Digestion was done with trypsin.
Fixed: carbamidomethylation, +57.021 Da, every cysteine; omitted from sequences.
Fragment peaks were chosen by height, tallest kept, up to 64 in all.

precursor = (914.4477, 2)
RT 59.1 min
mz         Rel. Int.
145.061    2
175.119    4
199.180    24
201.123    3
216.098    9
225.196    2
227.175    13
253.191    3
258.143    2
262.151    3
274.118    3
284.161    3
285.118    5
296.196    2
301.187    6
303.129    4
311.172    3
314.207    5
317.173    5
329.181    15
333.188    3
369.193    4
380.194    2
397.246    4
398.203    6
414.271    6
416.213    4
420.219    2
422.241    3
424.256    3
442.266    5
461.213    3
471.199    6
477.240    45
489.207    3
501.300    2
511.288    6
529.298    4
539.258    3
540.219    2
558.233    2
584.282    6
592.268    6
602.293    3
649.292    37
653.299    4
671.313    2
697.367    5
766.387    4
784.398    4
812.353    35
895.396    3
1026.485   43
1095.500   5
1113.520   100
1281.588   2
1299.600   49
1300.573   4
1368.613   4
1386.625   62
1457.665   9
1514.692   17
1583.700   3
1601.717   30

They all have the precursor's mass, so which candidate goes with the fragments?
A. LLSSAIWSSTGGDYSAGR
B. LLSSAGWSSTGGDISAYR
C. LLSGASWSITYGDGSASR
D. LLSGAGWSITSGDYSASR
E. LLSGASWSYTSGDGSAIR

Option C, LLSGASWSITYGDGSASR.

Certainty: almost certain
Assigned peaks: 175.119: y1; 262.151: y2; 333.188: y3; 420.219: y4; 477.240: y5; 592.268: y6; 649.292: y7; 812.353: y8; 1026.485: y10; 1113.520: y11; 1299.600: y12; 1386.625: y13; 1457.665: y14; 1514.692: y15; 1601.717: y16; 227.175: b2; 314.207: b3; 442.266: b5; 529.298: b6; 895.396: y9-H2O; 1095.500: y11-H2O; 1281.588: y12-H2O; 1368.613: y13-H2O; 1583.700: y16-H2O; 296.196: b3-H2O; 424.256: b5-H2O; 511.288: b6-H2O; 697.367: b7-H2O; 784.398: b8-H2O; 199.180: a2; 414.271: a5; 501.300: a6; 145.061: SG internal; 201.123: LS internal; 216.098: SGA internal; 258.143: LSG internal; 274.118: SW internal; 303.129: SGAS internal; 329.181: LSGA internal